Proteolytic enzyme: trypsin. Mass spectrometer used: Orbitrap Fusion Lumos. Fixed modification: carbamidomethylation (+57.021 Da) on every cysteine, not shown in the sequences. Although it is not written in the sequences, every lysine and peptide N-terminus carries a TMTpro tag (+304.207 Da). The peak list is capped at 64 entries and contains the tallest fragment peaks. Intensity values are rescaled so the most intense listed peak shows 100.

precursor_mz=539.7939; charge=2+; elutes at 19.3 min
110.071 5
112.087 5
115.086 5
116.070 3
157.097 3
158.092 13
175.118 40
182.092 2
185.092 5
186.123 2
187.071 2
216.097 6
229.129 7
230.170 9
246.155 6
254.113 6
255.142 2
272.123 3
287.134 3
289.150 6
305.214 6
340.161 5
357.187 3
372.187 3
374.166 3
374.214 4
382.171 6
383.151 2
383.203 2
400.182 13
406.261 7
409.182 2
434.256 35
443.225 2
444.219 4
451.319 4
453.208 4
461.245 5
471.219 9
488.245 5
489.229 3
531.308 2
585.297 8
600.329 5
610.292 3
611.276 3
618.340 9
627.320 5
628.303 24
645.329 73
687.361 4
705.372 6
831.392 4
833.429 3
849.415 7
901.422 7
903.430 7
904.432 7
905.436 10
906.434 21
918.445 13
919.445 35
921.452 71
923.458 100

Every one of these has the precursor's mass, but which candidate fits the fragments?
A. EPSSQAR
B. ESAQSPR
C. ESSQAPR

EPSSQAR (A).

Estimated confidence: 0.99
Annotated peaks: 112.09: R-NH3 immonium, 158.09: y1-NH3, 175.12: y1, 229.13: y2-NH3, 246.16: y2, 254.11: internal-PSS-H2O, 272.12: internal-PSS, 287.13: internal-SQA, 305.21: whole tag, 357.19: y3-NH3, 374.17: internal-SSQA, 374.21: y3, 400.18: internal-PSSQ, 406.26: a1, 434.26: b1, 444.22: y4-NH3, 461.25: y4, 471.22: internal-PSSQA, 531.31: b2, 600.33: b3-H2O, 618.34: b3, 627.32: y6-H2O, 628.30: y6-NH3, 645.33: y6, 687.36: b4-H2O, 705.37: b4, 833.43: b5